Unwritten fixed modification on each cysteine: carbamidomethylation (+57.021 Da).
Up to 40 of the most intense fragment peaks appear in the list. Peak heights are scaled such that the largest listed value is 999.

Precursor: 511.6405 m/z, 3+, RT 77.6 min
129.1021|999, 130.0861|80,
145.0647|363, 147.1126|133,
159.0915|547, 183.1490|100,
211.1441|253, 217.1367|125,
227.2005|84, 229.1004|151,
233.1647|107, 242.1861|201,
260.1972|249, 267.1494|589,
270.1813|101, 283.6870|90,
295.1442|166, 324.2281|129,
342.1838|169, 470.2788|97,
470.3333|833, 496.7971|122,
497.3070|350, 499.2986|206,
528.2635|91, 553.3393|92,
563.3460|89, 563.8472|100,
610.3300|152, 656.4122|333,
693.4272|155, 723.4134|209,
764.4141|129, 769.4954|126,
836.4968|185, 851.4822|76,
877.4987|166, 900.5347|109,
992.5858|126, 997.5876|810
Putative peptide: FFLKPMIWPLLK (confident)
Mods: none; Formula: C80H121N15O13S; Matched intensity: 76%; Bonds covered: 10 of 11; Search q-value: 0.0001
Fragment annotation:
- 129.1021: y(1)-H2O
- 130.0861: y(1)-NH3
- 147.1126: y(1)
- 159.0915: imm W
- 183.1490: internal PL-CO
- 211.1441: internal PL
- 229.1004: internal PM
- 242.1861: y(2)-H2O
- 260.1972: y(2)
- 267.1494: a(2)
- 295.1442: b(2)
- 324.2281: internal PLL
- 342.1838: internal PMI
- 470.2788: internal LKPM
- 470.3333: y(4)
- 499.2986: y(8)(2+)
- 528.2635: internal PMIW
- 563.3460: y(9)(2+)
- 563.8472: y(9)(2+) iso1
- 656.4122: y(5)
- 693.4272: y(11)(2+)
- 764.4141: b(6)
- 769.4954: y(6)
- 877.4987: b(7)
- 900.5347: y(7)
- 997.5876: y(8)

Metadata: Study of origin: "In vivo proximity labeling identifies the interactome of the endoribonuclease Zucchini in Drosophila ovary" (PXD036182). Source organism: Drosophila melanogaster. Experimental condition: material: ovary; genotype: transgenic Zucchini-TurboID; treatment: bait: Zucchini-TurboID; extract: streptavidin-enriched biotinylated peptides. The digest was prepared with trypsin. MS2 spectra: HCD, acquired on Orbitrap Eclipse.